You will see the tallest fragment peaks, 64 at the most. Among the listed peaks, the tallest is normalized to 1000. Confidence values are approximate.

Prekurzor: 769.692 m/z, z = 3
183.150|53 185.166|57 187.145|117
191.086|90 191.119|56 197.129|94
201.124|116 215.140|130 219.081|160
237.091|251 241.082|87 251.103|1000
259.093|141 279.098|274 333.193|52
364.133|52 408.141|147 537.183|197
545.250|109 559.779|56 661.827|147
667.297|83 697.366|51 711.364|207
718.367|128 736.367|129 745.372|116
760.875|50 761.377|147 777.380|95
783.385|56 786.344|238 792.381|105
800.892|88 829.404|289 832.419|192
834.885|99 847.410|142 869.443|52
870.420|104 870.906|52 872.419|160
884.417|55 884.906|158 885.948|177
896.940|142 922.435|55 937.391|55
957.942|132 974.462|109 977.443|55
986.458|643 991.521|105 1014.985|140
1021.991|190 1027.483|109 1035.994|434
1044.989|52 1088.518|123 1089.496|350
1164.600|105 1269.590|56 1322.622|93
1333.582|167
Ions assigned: 197.129 PV internal, 201.124 SI internal, 219.081 y2-H2O, 237.091 y2, 241.082 EE-H2O internal, 251.103 a2, 259.093 EE internal, 279.098 b2, 408.141 b3, 537.183 b4, 718.367 y7-H2O, 736.367 y7, 786.344 b13^2, 792.381 y14-NH3^2, 800.892 y14^2, 829.404 y15^2, 832.419 y8-H2O, 834.885 b14^2, 884.417 b15^2, 885.948 y16^2, 957.942 b16^2, 977.443 b17-H2O^2, 986.458 b17^2, 1014.985 y18^2, 1027.483 b18-NH3^2, 1035.994 b18^2
Rank 1: DYEEIGPSIC[Carbamidomethyl]RHNPVFGVMS
Probability: 90%
Theoretical neutral mass: 2306.0460 Da
Intensity explained: 58%

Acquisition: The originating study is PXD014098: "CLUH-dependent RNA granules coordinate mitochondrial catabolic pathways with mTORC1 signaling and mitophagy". Derived from Mus musculus. Recorded for this sample: material: primary hepatocytes; genotype: liver-specific Cluh knockout. The digesting enzyme was trypsin. The instrument in this experiment was Q Exactive; ions were fragmented by HCD.